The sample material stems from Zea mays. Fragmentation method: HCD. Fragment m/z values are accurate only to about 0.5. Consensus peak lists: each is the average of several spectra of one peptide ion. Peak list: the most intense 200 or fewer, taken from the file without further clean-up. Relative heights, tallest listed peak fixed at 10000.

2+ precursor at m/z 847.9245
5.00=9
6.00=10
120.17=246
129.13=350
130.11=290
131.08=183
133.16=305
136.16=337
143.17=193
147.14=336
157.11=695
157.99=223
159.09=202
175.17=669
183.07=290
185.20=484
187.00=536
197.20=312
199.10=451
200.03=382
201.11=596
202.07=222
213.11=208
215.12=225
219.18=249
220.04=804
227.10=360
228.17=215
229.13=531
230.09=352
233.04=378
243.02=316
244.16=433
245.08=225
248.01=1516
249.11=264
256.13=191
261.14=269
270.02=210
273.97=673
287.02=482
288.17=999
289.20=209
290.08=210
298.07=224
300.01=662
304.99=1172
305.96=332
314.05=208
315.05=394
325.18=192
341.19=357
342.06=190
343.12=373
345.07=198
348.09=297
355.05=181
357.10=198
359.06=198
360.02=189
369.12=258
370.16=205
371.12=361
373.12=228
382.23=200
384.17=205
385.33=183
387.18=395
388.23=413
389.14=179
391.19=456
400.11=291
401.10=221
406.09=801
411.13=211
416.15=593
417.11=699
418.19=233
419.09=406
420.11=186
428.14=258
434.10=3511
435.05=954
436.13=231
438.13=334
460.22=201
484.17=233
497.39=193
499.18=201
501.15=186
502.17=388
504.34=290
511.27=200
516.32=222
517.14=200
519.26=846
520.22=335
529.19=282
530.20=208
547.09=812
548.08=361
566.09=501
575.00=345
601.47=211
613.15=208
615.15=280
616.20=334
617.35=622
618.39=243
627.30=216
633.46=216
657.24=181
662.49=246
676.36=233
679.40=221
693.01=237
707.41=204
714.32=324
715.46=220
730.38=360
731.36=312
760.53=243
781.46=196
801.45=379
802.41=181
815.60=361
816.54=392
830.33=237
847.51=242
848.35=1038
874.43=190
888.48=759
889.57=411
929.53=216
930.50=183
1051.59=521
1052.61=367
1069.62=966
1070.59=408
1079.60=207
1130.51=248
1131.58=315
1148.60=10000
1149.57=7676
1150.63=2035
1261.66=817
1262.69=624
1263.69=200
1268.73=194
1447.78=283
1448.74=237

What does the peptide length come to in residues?
Peptide length = 15 residues.

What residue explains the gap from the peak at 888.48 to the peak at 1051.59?
The spacing comes out at 163.11. That corresponds to tyrosine (Y), residue mass 163.06.

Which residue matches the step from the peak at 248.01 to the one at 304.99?
The observed gap, 56.98, agrees with the residue mass of glycine (G), 57.02.

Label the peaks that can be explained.
  175.17 y1
  288.17 y2
  516.32 y4
  617.35 y5
  730.38 y6
  801.45 y7
  888.48 y8
  1051.59 y9
  1148.60 y10
  1261.66 y11
  1447.78 y13
  248.01 b2
  304.99 b3
  434.10 b4
  547.09 b5
  157.11 y1-H2O
  1131.58 y10-NH3
  287.02 b3-H2O
  416.15 b4-H2O
  529.19 b5-H2O
  220.04 a2
  406.09 a4
  519.26 a5
  616.20 a6
  435.05 b4 M+1
  548.08 b5 M+1
  618.39 y5 M+1
  802.41 y7 M+1
  889.57 y8 M+1
  1052.61 y9 M+1
  1149.57 y10 M+1
  1262.69 y11 M+1
  1448.74 y13 M+1

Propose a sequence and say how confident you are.
C(cam)SGEIPYSAITVELR (0.99)

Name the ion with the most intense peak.
At m/z 1148.60 the ion is y10, which denotes the last 10 residues (PYSAITVELR), charge 1+.